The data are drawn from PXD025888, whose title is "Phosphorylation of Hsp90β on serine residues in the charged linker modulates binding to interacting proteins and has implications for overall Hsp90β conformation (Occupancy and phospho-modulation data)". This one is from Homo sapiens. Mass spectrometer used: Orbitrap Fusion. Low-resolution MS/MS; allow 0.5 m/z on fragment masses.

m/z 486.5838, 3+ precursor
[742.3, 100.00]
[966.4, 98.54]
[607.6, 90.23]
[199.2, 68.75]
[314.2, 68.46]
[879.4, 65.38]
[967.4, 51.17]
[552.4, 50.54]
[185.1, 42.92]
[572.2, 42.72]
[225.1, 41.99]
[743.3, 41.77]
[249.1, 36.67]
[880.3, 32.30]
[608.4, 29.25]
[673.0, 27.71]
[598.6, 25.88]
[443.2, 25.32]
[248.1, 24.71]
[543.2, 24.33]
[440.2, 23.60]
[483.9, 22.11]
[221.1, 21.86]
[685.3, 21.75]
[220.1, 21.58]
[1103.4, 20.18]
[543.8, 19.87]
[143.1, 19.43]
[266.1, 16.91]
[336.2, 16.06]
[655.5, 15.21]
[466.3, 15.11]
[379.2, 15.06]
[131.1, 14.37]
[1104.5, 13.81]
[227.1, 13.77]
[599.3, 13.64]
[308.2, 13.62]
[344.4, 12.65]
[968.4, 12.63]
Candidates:
1. ILQHSHGIEEER(+10.01): firm, 99%
Molecular formula: C55[13C]6H98N16[15N]4O21 | Monoisotopic mass: 1456.7298 Da | Intensity explained: 64% | Bonds covered: 11 of 11 | Protein: Rho guanine nucleotide exchange factor 2 (ARHGEF2, Q92974) | Organism: Homo sapiens | Precursor neutral mass: 1456.730 Da
Peak identities:
[742.3, 100.00] y6+
[966.4, 98.54] y8+
[607.6, 90.23] unassigned
[199.2, 68.75] a2+
[314.2, 68.46] y2+
[879.4, 65.38] y7+
[967.4, 51.17] y8+ iso1
[552.4, 50.54] y9++
[185.1, 42.92] y1+
[572.2, 42.72] y4+
[225.1, 41.99] unassigned
[743.3, 41.77] y6+ iso1
[249.1, 36.67] unassigned
[880.3, 32.30] y7+ iso1
[608.4, 29.25] unassigned
[673.0, 27.71] y11++
[598.6, 25.88] unassigned
[443.2, 25.32] y3+
[248.1, 24.71] unassigned
[543.2, 24.33] y9-H2O++
[440.2, 23.60] y7++
[483.9, 22.11] y8++
[221.1, 21.86] unassigned
[685.3, 21.75] y5+
[220.1, 21.58] unassigned
[1103.4, 20.18] y9+
[543.8, 19.87] unassigned
[143.1, 19.43] unassigned
[266.1, 16.91] unassigned
[336.2, 16.06] unassigned
[655.5, 15.21] unassigned
[466.3, 15.11] unassigned
[379.2, 15.06] unassigned
[131.1, 14.37] unassigned
[1104.5, 13.81] y9+ iso1
[227.1, 13.77] b2+
[599.3, 13.64] unassigned
[308.2, 13.62] unassigned
[344.4, 12.65] unassigned
[968.4, 12.63] unassigned